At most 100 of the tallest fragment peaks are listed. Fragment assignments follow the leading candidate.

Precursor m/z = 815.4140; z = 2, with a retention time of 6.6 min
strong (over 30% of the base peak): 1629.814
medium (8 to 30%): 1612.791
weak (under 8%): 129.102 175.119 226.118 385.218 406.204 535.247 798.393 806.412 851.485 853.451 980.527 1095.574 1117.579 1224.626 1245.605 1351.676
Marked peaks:
175.119  y1 +R
406.204  y4 +SGS
535.247  y5 +E
1245.605  y13
385.218  b3 +RVE
853.451  b9
1095.574  b11 +LE
1224.626  b12 +E
806.412  prec-H2O++
1629.814  prec
Sequence: RVEGPGSLGLEESGSR - probable
Chemical formula: C66H112N22O26
Precursor neutral mass: 1628.813 Da
Order taken from the database: R1-E3, G4-G9, L10-E11, S13-S15

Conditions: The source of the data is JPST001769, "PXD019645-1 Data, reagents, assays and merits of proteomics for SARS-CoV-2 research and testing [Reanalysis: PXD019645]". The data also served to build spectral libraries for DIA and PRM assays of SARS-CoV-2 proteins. Proteolytic enzyme: trypsin. The spectra were recorded on Orbitrap Fusion Lumos.